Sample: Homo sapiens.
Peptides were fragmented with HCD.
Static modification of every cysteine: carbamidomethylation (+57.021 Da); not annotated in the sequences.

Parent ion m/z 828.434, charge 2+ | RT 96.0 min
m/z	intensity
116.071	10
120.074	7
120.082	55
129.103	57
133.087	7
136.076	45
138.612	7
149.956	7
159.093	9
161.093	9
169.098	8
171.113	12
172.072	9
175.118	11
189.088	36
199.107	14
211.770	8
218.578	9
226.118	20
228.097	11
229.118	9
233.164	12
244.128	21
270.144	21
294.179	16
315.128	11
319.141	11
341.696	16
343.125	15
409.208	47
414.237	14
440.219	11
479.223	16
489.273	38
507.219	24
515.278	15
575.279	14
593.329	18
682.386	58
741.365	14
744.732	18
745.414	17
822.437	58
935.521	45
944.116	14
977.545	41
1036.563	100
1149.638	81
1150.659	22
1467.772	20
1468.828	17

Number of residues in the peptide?
It contains 15 residues.

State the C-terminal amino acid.
F, phenylalanine.

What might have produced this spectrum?
STGNFLTLTQAIDKF 99%

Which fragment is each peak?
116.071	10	unknown
120.074	7	unknown
120.082	55	imm F
129.103	57	unknown
133.087	7	unknown
136.076	45	unknown
138.612	7	unknown
149.956	7	unknown
159.093	9	unknown
161.093	9	a2
169.098	8	unknown
171.113	12	unknown
172.072	9	internal-GN
175.118	11	unknown
189.088	36	b2
199.107	14	unknown
211.770	8	unknown
218.578	9	unknown
226.118	20	unknown
228.097	11	b3-H2O
229.118	9	internal-ID
233.164	12	unknown
244.128	21	internal-DK
270.144	21	unknown
294.179	16	y2
315.128	11	unknown
319.141	11	internal-GNF
341.696	16	unknown
343.125	15	b4-NH3
409.208	47	y3
414.237	14	internal-LTQA
440.219	11	unknown
479.223	16	a5
489.273	38	unknown
507.219	24	b5
515.278	15	unknown
575.279	14	unknown
593.329	18	y5
682.386	58	unknown
741.365	14	unknown
744.732	18	unknown
745.414	17	unknown
822.437	58	y7
935.521	45	y8
944.116	14	unknown
977.545	41	unknown
1036.563	100	y9
1149.638	81	y10
1150.659	22	unknown
1467.772	20	y13
1468.828	17	unknown